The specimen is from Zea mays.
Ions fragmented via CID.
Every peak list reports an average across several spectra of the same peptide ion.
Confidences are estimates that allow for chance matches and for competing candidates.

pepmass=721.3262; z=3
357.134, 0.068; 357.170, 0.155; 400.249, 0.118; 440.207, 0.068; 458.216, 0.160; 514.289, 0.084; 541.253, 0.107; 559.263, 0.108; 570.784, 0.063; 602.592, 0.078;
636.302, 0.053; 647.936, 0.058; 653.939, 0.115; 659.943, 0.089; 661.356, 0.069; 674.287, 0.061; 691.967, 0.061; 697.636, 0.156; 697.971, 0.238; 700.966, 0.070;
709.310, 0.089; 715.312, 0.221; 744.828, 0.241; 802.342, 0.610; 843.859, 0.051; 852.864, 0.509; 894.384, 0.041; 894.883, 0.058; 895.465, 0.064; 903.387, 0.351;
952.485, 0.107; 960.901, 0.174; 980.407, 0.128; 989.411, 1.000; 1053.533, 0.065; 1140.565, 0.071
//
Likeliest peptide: ALGDTTN[Deamidated]GC[Carbamidomethyl]MSTGPHFNPVGK, 99%
Modified residues: deamidation on N7 and carbamidomethylation on C9; Formula: C90H140N26O32S2; Calculated mass: 2160.9568 Da; Matched intensity: 91%; Species: Zea mays; Order taken from the database: G8-C9, P14-H15, P18-K21
Marked peaks:
| m/z | ion |
|---|---|
| 400.249 | y4 |
| 514.289 | y5 |
| 661.356 | y6 |
| 895.465 | y8 |
| 952.485 | y9 |
| 1053.533 | y10 |
| 1140.565 | y11 |
| 570.784 | y11^2+ |
| 636.302 | y12^2+ |
| 744.828 | y14^2+ |
| 802.342 | y15^2+ |
| 852.864 | y16^2+ |
| 903.387 | y17^2+ |
| 960.901 | y18^2+ |
| 989.411 | y19^2+ |
| 659.943 | y19^3+ |
| 697.636 | y20^3+ |
| 357.170 | b4 |
| 458.216 | b5 |
| 559.263 | b6 |
| 674.287 | b7 |
| 843.859 | y16-H2O^2+ |
| 894.384 | y17-H2O^2+ |
| 980.407 | y19-H2O^2+ |
| 440.207 | b5-H2O |
| 541.253 | b6-H2O |
| 715.312 | p-H2O^3+ |
| 697.971 | y20^3+ isotope |
| 894.883 | y17-H2O^2+ isotope |